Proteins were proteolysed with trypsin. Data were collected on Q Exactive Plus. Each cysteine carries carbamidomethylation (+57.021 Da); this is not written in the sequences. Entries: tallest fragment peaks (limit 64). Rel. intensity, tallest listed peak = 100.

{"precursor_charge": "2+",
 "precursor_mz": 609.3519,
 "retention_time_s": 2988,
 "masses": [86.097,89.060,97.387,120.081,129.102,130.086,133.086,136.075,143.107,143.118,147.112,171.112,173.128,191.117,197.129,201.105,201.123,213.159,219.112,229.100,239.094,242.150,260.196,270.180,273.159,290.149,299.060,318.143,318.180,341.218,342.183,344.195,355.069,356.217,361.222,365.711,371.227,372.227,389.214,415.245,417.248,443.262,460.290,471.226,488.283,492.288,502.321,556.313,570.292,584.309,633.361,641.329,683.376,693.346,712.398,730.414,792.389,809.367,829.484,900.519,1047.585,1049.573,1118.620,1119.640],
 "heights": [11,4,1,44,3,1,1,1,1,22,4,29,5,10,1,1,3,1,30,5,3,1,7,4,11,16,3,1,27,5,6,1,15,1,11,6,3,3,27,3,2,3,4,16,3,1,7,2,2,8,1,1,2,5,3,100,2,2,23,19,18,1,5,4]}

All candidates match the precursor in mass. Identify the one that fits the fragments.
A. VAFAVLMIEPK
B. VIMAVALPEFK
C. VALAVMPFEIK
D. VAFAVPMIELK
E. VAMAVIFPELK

D. Matched ions (b and y): 12 for A, 6 for B, 6 for C, 15 for D and 6 for E.

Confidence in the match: very high
Fragment ions:
L/I immonium	86.10
F immonium	120.08
y1-18	129.10
y1-17	130.09
a2	143.12
y1	147.11
b2	171.11
internal-AF-28	191.12
internal-VP	197.13
internal-PM-28	201.11
internal-AF	219.11
internal-PM	229.10
y2	260.20
internal-AFA	290.15
b3	318.18
internal-PMI	342.18
internal-IEL	356.22
a4	361.22
y6^2	365.71
y3-18	371.23
b4	389.21
y7^2	415.25
a5	460.29
internal-PMIE	471.23
b5	488.28
y4	502.32
internal-PMIEL	584.31
y5	633.36
y6-18	712.40
y6	730.41
y7	829.48
y8	900.52
y9	1047.59
y10	1118.62